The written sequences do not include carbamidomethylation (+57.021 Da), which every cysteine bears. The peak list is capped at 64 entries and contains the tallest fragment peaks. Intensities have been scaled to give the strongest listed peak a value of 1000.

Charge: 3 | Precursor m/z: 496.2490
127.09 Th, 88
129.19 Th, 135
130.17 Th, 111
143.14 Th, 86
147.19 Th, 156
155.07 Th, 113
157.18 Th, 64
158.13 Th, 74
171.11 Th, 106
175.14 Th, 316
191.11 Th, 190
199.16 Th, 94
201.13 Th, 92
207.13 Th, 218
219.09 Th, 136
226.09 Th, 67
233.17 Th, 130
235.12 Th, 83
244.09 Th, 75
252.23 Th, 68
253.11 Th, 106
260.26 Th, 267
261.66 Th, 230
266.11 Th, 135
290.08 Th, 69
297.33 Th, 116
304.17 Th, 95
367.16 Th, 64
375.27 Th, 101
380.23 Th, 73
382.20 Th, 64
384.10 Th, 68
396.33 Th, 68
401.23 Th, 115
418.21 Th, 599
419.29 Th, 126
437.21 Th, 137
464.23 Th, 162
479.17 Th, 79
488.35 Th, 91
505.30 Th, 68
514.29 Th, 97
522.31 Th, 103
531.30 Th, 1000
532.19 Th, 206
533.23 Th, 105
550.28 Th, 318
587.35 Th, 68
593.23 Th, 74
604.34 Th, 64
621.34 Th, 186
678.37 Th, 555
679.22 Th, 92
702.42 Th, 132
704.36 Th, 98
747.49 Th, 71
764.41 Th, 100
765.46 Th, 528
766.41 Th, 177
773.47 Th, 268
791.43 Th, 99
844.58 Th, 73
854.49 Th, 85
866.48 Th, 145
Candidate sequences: {"AGHNGLATSFLNER": "very strong"}
Intensity explained: 59% | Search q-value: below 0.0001 | Taxon: Prymnesium parvum | Precursor neutral mass: 1485.725 Da | Stretches of unproven order: A1-G2
Fragment ions: [(129.19, "b2"), (157.18, "y1-H2O"), (158.13, "y1-NH3"), (175.14, "y1"), (219.09, "b5^2+"), (266.11, "b3"), (304.17, "y2"), (380.23, "b4"), (396.33, "b9-H2O^2+"), (401.23, "y3-NH3"), (418.21, "y3"), (419.29, "y3 isotope"), (437.21, "b5"), (514.29, "y4-NH3"), (522.31, "a6"), (531.30, "y4"), (532.19, "y4 isotope"), (550.28, "b6"), (604.34, "b7-NH3"), (621.34, "b7"), (678.37, "y5"), (679.22, "y5 isotope"), (704.36, "b8-H2O"), (747.49, "y6-H2O"), (765.46, "y6"), (766.41, "y6 isotope"), (791.43, "b9-H2O"), (866.48, "y7")]

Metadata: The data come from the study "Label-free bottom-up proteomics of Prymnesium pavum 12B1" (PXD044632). The sample is from Prymnesium parvum. Sample conditions: strain: 12B1; material: lyophilized cell pellet; extract: tryptic peptides (urea/SDS lysate). The protein sample was treated with trypsin for digestion. Instrument: Orbitrap Fusion (fragmentation by HCD). Fragment masses are of low resolution, good to about 0.5 m/z.